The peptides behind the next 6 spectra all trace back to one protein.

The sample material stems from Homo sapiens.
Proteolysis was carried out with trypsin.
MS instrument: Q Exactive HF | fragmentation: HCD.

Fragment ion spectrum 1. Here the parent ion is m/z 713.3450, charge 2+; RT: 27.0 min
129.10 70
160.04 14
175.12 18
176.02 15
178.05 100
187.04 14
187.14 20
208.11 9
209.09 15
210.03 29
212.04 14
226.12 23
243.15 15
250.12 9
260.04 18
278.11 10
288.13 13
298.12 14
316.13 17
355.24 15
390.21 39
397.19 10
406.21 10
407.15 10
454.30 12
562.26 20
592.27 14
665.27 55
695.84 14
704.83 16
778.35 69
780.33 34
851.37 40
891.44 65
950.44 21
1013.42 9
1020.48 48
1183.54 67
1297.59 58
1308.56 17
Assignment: KNYELLCGDNTR (prob. 0.99)
Matched peaks: 778.35 y_7 | 1183.54 y_10 | 891.44 y_8 | 1297.59 y_11 | 665.27 y_6 | 1020.48 y_9 | 390.21 y_3 | 226.12 b_2-17 | 562.26 y_5 | 175.12 y_1 | 704.83 precursor-17^2+ | 243.15 b_2 | 592.27 y_10^2+ | 278.11 int. NY | 406.21 b_3 | 407.15 int. NYE | 250.12 int. NY-28

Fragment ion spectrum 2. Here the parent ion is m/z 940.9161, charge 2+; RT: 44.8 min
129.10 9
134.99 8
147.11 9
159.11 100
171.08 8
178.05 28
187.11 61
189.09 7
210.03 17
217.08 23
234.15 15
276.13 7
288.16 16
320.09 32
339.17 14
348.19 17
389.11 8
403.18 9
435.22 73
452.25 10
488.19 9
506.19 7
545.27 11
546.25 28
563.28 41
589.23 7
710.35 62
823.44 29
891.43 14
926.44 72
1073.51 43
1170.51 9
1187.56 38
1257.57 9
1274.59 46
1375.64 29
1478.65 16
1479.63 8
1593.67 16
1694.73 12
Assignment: SVTDCTSNFCLFQSNSK (prob. 0.99)
Matched peaks: 159.11 a_2 | 435.22 y_4 | 926.44 y_8 | 710.35 y_6 | 187.11 b_2 | 1274.59 y_11 | 1073.51 y_9 | 563.28 y_5 | 1187.56 y_10 | 320.09 int. TDC | 823.44 y_7 | 1375.64 y_12 | 546.25 y_5-17 | 217.08 int. TD | 348.19 y_3 | 288.16 b_3 | 1478.65 y_13 | 1593.67 y_14 | 234.15 y_2 | 1694.73 y_15 | 545.27 y_5-18 | 403.18 b_4 | 1257.57 y_11-17 | 147.11 y_1 | 129.10 y_1-18 | 488.19 b_5-18 | 171.08 int. TS-18 | 506.19 b_5 | 189.09 int. TS | 276.13 int. FQ | 589.23 b_6-18

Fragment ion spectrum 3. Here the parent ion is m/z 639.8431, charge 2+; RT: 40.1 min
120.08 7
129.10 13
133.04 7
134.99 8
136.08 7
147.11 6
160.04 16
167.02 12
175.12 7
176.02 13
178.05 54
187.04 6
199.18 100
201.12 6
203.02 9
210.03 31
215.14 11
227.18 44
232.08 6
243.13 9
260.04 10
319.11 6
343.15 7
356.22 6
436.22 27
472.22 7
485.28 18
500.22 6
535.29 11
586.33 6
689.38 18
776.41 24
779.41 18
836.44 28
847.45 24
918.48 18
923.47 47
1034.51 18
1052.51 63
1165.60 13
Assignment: ILESGPFVSCVK (prob. 0.99)
Matched peaks: 199.18 a_2 | 1052.51 y_10 | 923.47 y_9 | 227.18 b_2 | 836.44 y_8 | 436.22 y_4 | 779.41 y_7 | 1034.51 y_10-18 | 129.10 y_1-18 | 1165.60 y_11 | 215.14 int. LE-28 | 535.29 y_5 | 243.13 int. LE | 120.08 immonium F | 147.11 y_1 | 356.22 b_3

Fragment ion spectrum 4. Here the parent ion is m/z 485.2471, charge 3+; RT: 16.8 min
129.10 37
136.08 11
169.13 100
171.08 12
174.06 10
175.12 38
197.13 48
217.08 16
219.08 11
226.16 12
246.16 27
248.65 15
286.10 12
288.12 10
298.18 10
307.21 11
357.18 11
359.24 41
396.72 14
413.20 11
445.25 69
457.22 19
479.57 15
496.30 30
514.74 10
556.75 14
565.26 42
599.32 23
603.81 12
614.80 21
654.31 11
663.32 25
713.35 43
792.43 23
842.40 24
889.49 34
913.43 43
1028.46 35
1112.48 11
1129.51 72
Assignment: KPVTDAENCHLAR (prob. 0.99)
Matched peaks: 169.13 int. PV-28 | 1129.51 y_10 | 197.13 int. PV | 713.35 y_6 | 913.43 y_8 | 565.26 y_10^2+ | 359.24 y_3 | 175.12 y_1 | 1028.46 y_9 | 496.30 y_4 | 246.16 y_2 | 663.32 y_12^2+ | 842.40 y_7 | 599.32 y_5 | 614.80 y_11^2+ | 457.22 y_8^2+ | 217.08 int. TD | 479.57 precursor-17^3+ | 248.65 y_4^2+ | 556.75 y_10-17^2+ | 226.16 b_2 | 654.31 y_12-18^2+ | 357.18 y_6^2+ | 307.21 b_3-18 | 1112.48 y_10-17 | 413.20 int. PVTD | 298.18 int. PVT | 288.12 int. TDA | 514.74 y_9^2+

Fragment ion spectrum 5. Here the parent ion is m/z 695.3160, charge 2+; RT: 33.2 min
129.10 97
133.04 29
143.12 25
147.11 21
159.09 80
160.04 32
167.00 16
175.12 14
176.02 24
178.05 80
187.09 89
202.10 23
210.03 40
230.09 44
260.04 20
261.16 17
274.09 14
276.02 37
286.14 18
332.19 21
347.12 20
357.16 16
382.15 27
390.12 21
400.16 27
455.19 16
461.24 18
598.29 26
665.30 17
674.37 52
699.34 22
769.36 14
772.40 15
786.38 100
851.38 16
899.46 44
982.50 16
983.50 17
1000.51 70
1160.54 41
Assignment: (carb)-WC(cam)TISTHEANK (prob. 0.85); else something else (prob. 0.15)
Matched peaks: 786.38 y_7 | 129.10 y_1-18 | 159.09 immonium W | 1000.51 y_9 | 899.46 y_8 | 230.09 b_1 | 1160.54 y_10 | 133.04 immonium C(cam) | 598.29 y_5 | 202.10 a_1 | 699.34 y_6 | 332.19 y_3 | 147.11 y_1 | 390.12 b_2 | 461.24 y_4 | 261.16 y_2 | 983.50 y_9-18 M+1 | 982.50 y_9-18 | 455.19 int. STHE | 769.36 y_7-17

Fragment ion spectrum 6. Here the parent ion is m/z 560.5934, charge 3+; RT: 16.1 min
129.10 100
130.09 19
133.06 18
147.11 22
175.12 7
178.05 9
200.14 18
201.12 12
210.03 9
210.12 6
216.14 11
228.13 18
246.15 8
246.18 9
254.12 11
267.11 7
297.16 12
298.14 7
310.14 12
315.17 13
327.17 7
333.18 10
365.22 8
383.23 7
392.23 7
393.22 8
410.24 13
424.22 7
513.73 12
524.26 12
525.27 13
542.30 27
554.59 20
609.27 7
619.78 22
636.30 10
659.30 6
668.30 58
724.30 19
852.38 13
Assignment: ESKPPDSSKDECMVK (prob. 0.99)
Matched peaks: 129.10 y_1-18 | 668.30 y_12^2+ | 619.78 y_11^2+ | 147.11 y_1 | 554.59 precursor-18^3+ | 724.30 y_6 | 130.09 y_1-17 | 410.24 int. SKPP | 310.14 int. PPD | 513.73 y_9^2+ | 636.30 b_6-18 | 246.18 y_2 | 424.22 b_4-18 | 609.27 y_5 | 327.17 b_3-18 | 659.30 y_12-18^2+

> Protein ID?
Serotransferrin (TF, Q29443, Bos taurus).

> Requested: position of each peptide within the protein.
WCTISTHEANK (27-37), ILESGPFVSCVK (48-59), KNYELLCGDNTR (244-255), ESKPPDSSKDECMVK (351-365), KPVTDAENCHLAR (595-607), SVTDCTSNFCLFQSNSK (637-653).

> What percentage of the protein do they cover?
Of the 704 residues in the protein, the peptides cover 80, or 11%.